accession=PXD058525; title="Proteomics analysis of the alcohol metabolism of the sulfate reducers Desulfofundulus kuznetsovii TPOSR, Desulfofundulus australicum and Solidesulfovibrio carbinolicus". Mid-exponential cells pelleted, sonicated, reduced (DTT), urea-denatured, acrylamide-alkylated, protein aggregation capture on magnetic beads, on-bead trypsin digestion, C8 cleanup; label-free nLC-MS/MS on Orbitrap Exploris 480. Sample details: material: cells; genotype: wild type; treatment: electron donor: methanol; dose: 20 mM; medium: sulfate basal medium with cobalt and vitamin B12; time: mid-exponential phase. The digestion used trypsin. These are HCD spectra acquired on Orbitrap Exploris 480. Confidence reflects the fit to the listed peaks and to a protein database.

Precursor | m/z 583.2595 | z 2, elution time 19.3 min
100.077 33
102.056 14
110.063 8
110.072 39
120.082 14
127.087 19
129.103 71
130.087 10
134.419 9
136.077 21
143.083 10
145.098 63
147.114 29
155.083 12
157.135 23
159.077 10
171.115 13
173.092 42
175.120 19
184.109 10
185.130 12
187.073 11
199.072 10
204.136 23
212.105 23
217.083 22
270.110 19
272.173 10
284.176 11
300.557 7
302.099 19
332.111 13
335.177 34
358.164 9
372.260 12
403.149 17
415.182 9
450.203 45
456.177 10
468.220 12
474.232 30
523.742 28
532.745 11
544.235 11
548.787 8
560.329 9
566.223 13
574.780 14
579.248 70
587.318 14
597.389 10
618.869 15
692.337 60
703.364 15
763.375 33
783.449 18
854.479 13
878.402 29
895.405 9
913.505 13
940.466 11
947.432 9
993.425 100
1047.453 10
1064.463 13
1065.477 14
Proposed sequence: ATDDAIEDMGK
Estimated confidence: 99%
Modified residues: none
Elemental formula: C46H76N12O21S
Intensity explained: 60%
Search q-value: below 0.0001
Protein: tRNA modification GTPase MnmE (trmE, A0A4P6HIL3)
Measured neutral mass: 1164.504 Da
Residues the ladder does not order: A1-T2
Fragment ions: 993.425 [y9], 129.103 [y1-H2O], 579.248 [y5], 145.098 [a2], 692.337 [y6], 450.203 [y4], 173.092 [b2], 335.177 [y3], 763.375 [y7], 147.114 [y1], 878.402 [y8], 204.136 [y2], 157.135 [int AI-CO], 217.083 [int TD], 270.110 [b3-H2O], 302.099 [int DDA], 403.149 [b4], 102.056 [imm(E)], 332.111 [int TDD], 155.083 [b2-H2O], 185.130 [int AI], 187.073 [int DA], 130.087 [y1-NH3], 456.177 [b5-H2O], 199.072 [int TD-H2O], 159.077 [int DA-CO], 358.164 [int IED], 415.182 [int DDAI]